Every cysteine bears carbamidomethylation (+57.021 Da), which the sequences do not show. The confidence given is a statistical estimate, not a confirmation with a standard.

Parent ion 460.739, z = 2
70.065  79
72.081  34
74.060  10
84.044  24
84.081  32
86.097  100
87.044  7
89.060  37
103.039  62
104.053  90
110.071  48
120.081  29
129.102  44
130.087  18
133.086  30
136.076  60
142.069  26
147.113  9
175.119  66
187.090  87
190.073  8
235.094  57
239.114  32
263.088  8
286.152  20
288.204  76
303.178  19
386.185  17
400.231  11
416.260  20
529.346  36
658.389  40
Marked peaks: 175.12 (y_1 +R) | 303.18 (y_2 +Q) | 416.26 (y_3 +L) | 529.35 (y_4 +L) | 658.39 (y_5 +E) | 263.09 (b_2 +MM) | 286.15 (y_2-NH3) | 235.09 (a_2) | 84.04 (immonium E-H2O) | 86.10 (immonium L/I) | 104.05 (immonium M)
Rank 1: MMELLQR - very strong
Intensity explained: 39% | Bond coverage: 5 of 6 | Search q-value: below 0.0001 | Observed mass: 919.463 Da | Order taken from the database: none

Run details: Source species: Toxoplasma gondii RH. Recorded for this sample: strain: RH; material: tachyzoites (purified from human foreskin fibroblasts); treatment: biotin 160 µM; time: 18 h; medium: D10 medium on human foreskin fibroblasts; extract: streptavidin pull-down of biotinylated proteins, on-bead trypsin digest. Digestion: trypsin. Mass spectrometer: Q Exactive.